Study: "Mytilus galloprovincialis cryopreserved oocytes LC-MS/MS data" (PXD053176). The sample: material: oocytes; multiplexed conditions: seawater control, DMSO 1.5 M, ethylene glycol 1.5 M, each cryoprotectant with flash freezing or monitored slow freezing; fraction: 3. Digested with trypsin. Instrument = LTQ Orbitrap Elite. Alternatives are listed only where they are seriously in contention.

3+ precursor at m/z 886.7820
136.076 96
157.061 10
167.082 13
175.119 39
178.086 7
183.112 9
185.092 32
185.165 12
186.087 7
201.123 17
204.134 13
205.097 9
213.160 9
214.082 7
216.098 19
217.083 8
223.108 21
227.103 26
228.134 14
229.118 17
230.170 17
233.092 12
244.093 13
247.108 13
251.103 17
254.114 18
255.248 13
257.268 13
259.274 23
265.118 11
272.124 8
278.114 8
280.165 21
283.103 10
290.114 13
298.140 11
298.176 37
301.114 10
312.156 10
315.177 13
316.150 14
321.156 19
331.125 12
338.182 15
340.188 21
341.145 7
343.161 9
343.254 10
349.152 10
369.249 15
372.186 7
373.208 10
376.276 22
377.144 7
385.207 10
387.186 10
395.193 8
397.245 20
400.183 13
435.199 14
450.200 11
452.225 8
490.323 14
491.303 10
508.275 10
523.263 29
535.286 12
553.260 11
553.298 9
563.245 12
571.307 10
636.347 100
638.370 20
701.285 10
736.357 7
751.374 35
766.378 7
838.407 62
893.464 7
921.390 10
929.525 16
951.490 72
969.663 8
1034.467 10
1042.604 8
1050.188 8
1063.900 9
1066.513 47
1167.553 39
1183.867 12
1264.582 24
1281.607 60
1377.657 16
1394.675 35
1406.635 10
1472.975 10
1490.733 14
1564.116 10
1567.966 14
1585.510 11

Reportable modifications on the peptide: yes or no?
No.

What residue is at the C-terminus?
R, that is, arginine.

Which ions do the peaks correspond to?
175.119: y1
338.182: y2
452.225: y3
523.263: y4
636.347: y5
751.374: y6
838.407: y7
951.490: y8
1066.513: y9
1281.607: y11
251.103: b2
321.156: y2-NH3
435.199: y3-NH3
1264.582: y11-NH3
1377.657: y12-NH3
233.092: b2-H2O
290.114: b3-H2O
377.144: b4-H2O
563.245: b6-H2O
921.390: b10-H2O
223.108: a2
167.082: SP-H2O internal
183.112: SL-H2O internal
185.092: SP internal
185.165: LV-CO internal
186.087: AN internal
201.123: SL internal
213.160: LV internal
216.098: NT internal
217.083: TD internal
228.134: LN internal
229.118: DL internal
254.114: SSP-H2O internal
272.124: SSP internal
278.114: NY internal
280.165: PSL-H2O internal
298.140: DLS-H2O internal
298.176: PSL internal
316.150: DLS internal
331.125: NTD internal
349.152: ANY internal
385.207: SPSL internal
387.186: SDIA internal
397.245: PSLV internal
136.076: Imm-Y

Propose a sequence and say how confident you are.
YSGSSVSSPSLVILNTDLSDIANYR
Match confidence: almost certain, 99%

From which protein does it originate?
Hemicentin (MGAL_10B047027, A0A8B6FU41), residues 692 to 716.

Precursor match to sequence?
m/z calculated: 886.7801. Resulting error: +2.2 ppm.